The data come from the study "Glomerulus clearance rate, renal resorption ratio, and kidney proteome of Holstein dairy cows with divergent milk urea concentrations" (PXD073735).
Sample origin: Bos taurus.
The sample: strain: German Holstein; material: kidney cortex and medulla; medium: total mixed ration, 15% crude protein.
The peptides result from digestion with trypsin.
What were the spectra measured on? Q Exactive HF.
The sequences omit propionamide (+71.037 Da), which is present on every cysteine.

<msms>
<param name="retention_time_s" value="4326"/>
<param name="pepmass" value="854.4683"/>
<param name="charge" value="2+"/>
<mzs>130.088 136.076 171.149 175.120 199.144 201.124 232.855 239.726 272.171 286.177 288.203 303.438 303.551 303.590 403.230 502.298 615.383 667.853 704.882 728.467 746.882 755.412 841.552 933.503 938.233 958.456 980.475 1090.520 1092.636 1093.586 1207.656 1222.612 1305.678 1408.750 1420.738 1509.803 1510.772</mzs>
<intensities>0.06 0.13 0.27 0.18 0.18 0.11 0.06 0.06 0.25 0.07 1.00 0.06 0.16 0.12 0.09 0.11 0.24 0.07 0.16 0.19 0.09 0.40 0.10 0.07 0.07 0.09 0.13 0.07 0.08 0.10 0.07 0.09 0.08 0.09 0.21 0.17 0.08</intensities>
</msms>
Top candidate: VVTGGSDNHLILVDLR
ID confidence: probable
PTMs: none
Monoisotopic mass: 1706.9315 Da
Matched intensity: 68%
Bond coverage: 9 of 15
Source protein: Serine hydroxymethyltransferase, cytosolic (SHMT1, Q5E9P9)
Measured neutral mass: 1706.922 Da
Order taken from the database: G4-H9
Fragment assignments:
175.12 → y1
288.20 → y2
403.23 → y3
502.30 → y4
615.38 → y5
728.47 → y6
841.55 → y7
1408.75 → y13
704.88 → y13^2
1509.80 → y14
755.41 → y14^2
199.14 → b2
980.48 → b10
1420.74 → b14
667.85 → y12-NH3^2
746.88 → y14-NH3^2
171.15 → a2
201.12 → int. VT